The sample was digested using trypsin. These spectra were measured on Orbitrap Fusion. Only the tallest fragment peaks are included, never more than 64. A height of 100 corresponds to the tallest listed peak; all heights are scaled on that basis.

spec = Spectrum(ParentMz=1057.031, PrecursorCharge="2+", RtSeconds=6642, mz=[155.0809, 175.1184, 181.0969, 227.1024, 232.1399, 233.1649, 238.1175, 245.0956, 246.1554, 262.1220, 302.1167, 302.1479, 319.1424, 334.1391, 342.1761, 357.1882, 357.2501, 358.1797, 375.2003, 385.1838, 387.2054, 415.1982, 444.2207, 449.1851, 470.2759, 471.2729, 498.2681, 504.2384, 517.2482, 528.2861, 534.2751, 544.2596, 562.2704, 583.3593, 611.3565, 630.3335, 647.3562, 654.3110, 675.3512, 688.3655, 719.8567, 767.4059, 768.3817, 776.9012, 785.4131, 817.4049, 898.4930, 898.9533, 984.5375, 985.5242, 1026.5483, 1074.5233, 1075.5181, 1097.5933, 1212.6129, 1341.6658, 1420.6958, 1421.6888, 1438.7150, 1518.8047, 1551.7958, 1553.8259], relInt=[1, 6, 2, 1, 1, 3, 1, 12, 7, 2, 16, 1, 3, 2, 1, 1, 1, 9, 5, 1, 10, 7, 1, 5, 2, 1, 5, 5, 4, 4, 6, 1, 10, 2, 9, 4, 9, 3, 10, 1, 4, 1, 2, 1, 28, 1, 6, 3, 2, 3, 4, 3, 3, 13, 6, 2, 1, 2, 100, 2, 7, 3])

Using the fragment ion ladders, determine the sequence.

The precursor, m/z 1057.031 with charge state 2+, has neutral mass 2112.047 Da.

From the C-terminus, the y series, with water plus one proton (19.018) as its origin:
y1 175.1184: +156.1006 = R
y2 246.1554: +71.0370 = A
y3 375.2003: +129.0449 = E
y4 504.2384: +129.0381 = E
y6 688.3655: +184.1271 = a gap that may be A + L/I (this step gives no order)
y7 785.4131: +97.0476 = P
y8 898.4930: +113.0799 = L/I
y9 1026.5483: +128.0553 = Q
y10 1097.5933: +71.0450 = A
y11 1212.6129: +115.0196 = D
y12 1341.6658: +129.0529 = E
y13 1438.7150: +97.0492 = P
y14 1551.7958: +113.0808 = L/I
From the last y ion to the intact peptide (MH+): 561.26 = a stretch that the mass alone does not identify

Stepping through the b ions from the N-terminus, beginning from a proton (1.007):
b 562.2704: +561.2631 = a stretch that the mass alone does not identify
b 675.3512: +113.0808 = L/I

So far the sequence reads [561.2631]LPEDAQLP[184.1271]EEAR, with masses in place of the unread parts. L = Leu or Ile.

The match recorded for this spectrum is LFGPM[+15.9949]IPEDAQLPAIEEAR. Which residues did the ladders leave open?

Gap 561.2631 -> LFGPM[+15.9949] (561.262)
Gap 184.1271 -> AI (184.121)
Total: 2112.056 Da calculated, 2112.047 Da from the precursor.

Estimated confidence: secure, 99%
Matched peaks:
* 175.12 = y1
* 246.16 = y2
* 375.20 = y3
* 504.24 = y4
* 688.37 = y6
* 785.41 = y7
* 898.49 = y8
* 1026.55 = y9
* 1097.59 = y10
* 1212.61 = y11
* 1341.67 = y12
* 1438.72 = y13
* 719.86 = y13(2+)
* 1551.80 = y14
* 562.27 = b5
* 675.35 = b6
* 357.19 = y3-H2O
* 767.41 = y7-H2O
* 768.38 = y7-NH3
* 1420.70 = y13-H2O
* 1421.69 = y13-NH3
* 498.27 = b5-CH4SO
* 544.26 = b5-H2O
* 611.36 = b6-CH4SO
* 233.16 = a2
* 534.28 = a5
* 647.36 = a6
* 155.08 = int. GP
* 227.10 = int. PE
* 245.10 = int. PM[+15.9949]
* 302.12 = int. GPM[+15.9949]
* 302.15 = int. FGP
* 358.18 = int. PM[+15.9949]I
* 415.20 = int. GPM[+15.9949]I
* 449.19 = int. FGPM[+15.9949]
* 654.31 = int. PEDAQL